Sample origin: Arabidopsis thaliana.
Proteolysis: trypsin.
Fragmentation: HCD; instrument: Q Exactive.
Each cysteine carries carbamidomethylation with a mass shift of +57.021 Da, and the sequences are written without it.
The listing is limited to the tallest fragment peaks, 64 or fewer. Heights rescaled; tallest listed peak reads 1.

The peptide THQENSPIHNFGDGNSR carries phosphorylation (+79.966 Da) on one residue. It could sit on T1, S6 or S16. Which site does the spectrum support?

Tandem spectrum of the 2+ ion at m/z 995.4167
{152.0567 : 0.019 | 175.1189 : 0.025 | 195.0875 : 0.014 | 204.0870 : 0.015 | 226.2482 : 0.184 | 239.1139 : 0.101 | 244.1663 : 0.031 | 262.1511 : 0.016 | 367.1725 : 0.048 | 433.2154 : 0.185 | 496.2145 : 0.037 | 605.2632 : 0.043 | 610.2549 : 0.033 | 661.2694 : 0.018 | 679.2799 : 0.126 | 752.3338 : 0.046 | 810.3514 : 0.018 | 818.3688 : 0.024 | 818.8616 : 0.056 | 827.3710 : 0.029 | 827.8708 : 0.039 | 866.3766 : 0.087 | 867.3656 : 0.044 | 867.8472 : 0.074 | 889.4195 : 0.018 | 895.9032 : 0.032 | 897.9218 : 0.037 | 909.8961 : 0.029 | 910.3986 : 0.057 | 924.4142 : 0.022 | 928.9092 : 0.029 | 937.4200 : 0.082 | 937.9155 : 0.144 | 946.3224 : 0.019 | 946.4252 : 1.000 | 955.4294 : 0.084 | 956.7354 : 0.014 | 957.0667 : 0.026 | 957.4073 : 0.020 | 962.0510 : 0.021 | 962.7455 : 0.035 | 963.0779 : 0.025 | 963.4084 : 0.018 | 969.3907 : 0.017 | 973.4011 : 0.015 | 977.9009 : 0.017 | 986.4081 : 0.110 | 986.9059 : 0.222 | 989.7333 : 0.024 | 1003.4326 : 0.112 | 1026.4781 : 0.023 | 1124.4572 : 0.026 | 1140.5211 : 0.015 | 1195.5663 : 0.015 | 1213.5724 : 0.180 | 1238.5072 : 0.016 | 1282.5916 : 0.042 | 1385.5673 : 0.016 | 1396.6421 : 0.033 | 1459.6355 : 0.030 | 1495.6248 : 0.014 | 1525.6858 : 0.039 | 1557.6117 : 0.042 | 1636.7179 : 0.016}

Supporting ion data: b2 at 239.1139, b3 at 367.1725 and b4 at 496.2145. Fit: S6, not T1. Judged by y4 at 433.2154, y9 at 1003.4326 and y11 at 1213.5724, the fit is to S6 and not to S16. It is on S6, making the peptide THQENS(+79.97)PIHNFGDGNSR.

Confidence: 99%
Annotated peaks: 175.1189 -> y1 | 239.1139 -> b2 | 262.1511 -> y2 | 367.1725 -> b3 | 433.2154 -> y4 | 496.2145 -> b4 | 605.2632 -> y6 | 610.2549 -> b5 | 679.2799 -> b6-H3PO4 | 752.3338 -> y7 | 827.3710 -> y15-H3PO4++ | 827.8708 -> y15-H3PO4++ iso1 | 866.3766 -> y8 | 867.8472 -> y15-NH3++ | 889.4195 -> b8-H3PO4 | 895.9032 -> y16-H3PO4++ | 946.4252 -> parent-H3PO4++ | 969.3907 -> b8-H2O | 986.4081 -> parent-H2O++ | 986.9059 -> parent-NH3++ | 1003.4326 -> y9 | 1026.4781 -> b9-H3PO4 | 1124.4572 -> b9 | 1140.5211 -> b10-H3PO4 | 1195.5663 -> y11-H2O | 1213.5724 -> y11 | 1282.5916 -> y12-H3PO4 | 1385.5673 -> b11 | 1396.6421 -> y13-H3PO4 | 1459.6355 -> b13-H3PO4 | 1525.6858 -> y14-H3PO4 | 1557.6117 -> b13